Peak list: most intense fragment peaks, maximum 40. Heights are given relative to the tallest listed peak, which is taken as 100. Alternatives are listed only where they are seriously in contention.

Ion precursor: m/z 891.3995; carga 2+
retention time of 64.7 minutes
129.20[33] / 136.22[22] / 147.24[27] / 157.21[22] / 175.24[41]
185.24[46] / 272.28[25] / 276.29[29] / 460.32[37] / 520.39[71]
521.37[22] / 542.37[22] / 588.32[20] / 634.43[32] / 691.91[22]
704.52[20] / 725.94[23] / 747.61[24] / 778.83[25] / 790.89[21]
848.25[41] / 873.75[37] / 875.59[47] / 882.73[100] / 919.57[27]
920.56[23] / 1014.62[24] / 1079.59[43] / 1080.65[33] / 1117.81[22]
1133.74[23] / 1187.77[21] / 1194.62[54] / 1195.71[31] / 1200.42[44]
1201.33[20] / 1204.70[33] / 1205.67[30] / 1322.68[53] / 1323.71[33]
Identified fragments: a2 or y1-H2O at 157.21; y1 at 175.24; b2 at 185.24; y2 at 276.29; b4 at 460.32; y4 at 520.39; y4+i at 521.37; b5 at 588.32; y5 at 634.43; y12(2+) at 725.94; y6 at 747.61; y14(2+) at 848.25; precursor-H2O(2+) at 882.73; y8 at 919.57; y9 at 1079.59; y9+i at 1080.65; y10 at 1194.62; y10+i at 1195.71; y11 at 1322.68; y11+i at 1323.71
Hits:
#1 SPFQQDC(cam)GDLNPFTR - 0.99
Molecular formula: C76H112N22O26S | Share of listed intensity explained: 59% | Measured neutral mass: 1780.784 Da

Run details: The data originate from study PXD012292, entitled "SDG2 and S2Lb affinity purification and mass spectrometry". The sample was obtained from Arabidopsis thaliana. Recorded for this sample: material: seedlings; time: 10 days old. Enzymatic digestion was performed using trypsin. The measurements were made on Orbitrap Fusion. Fragment m/z values are accurate only to about 0.5.